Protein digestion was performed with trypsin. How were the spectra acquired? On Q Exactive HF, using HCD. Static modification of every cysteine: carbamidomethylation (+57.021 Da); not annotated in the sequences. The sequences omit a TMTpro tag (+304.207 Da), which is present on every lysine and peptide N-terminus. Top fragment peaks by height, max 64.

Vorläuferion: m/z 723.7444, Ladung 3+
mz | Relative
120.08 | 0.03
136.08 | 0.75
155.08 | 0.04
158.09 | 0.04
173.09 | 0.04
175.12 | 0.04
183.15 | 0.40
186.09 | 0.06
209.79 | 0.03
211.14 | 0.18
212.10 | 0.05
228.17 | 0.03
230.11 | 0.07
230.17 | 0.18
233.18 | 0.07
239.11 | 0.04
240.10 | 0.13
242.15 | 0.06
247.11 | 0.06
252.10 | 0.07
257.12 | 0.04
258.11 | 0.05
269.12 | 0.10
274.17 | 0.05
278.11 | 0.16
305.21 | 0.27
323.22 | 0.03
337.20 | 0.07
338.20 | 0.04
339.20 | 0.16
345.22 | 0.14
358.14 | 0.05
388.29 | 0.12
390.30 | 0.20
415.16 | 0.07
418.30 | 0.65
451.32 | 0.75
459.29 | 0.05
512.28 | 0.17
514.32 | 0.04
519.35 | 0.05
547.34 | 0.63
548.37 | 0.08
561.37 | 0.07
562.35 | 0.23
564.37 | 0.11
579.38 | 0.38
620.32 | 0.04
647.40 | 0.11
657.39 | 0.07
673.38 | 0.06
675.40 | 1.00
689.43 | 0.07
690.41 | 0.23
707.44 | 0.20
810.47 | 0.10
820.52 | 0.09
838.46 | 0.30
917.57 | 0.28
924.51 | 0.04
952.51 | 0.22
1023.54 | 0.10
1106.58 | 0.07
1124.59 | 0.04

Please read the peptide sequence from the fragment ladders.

Given a precursor m/z of 723.7444 and a charge of 3+, the neutral mass equals 2168.211 Da.

y series (read from the C-terminus; start 19.018, water plus a proton):
y1 451.32: +432.30 = K(+304.21)
y2 579.38: +128.06 = Q
y3 707.44: +128.06 = Q
y4 820.52: +113.08 = L/I
y5 917.57: +97.05 = P
Going from the last y ion to the whole peptide (MH+): 1251.65 = an unassigned stretch

From a start of one proton (1.007), the b ions read from the N-terminal end:
b1 418.30: +417.29 = L/I with the terminal +304.21
b2 547.34: +129.04 = E
b3 675.40: +128.06 = Q
b4 838.46: +163.06 = Y
b5 952.51: +114.05 = N
b6 1023.54: +71.03 = A
b7 1124.59: +101.05 = T

Joining the ladders at b 1124.59 and y 917.57: 128.07 = Q

The peptide in the match is IEQYNATQPLQQK, at 2168.209 Da by calculation. Telling L from I takes more than these masses.

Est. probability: 99%
Fragment ions:
y1 +K	451.32
y2 +Q	579.38
y3 +Q	707.44
y4 +L	820.52
y5 +P	917.57
y5 2+	459.29
b1 +I	418.30
b2 +E	547.34
b3 +Q	675.40
b4 +Y	838.46
b5 +N	952.51
b6 +A	1023.54
b7 +T	1124.59
y2-H2O	561.37
y2-NH3	562.35
y3-H2O	689.43
y3-NH3	690.41
b3-H2O	657.39
b7-H2O	1106.58
a1	390.30
a2	519.35
a3	647.40
a4	810.47
a5	924.51
internal-AT-H2O	155.08
internal-NA-CO	158.09
internal-AT	173.09
internal-PL-CO	183.15
internal-NA	186.09
internal-PL	211.14
internal-TQ-H2O	212.10
internal-TQ	230.11
internal-EQ-H2O	240.10
internal-LQ	242.15
internal-QQ	257.12
internal-EQ	258.11
internal-YN	278.11
internal-QPL	339.20
imm(Y)	136.08
tag ion	305.21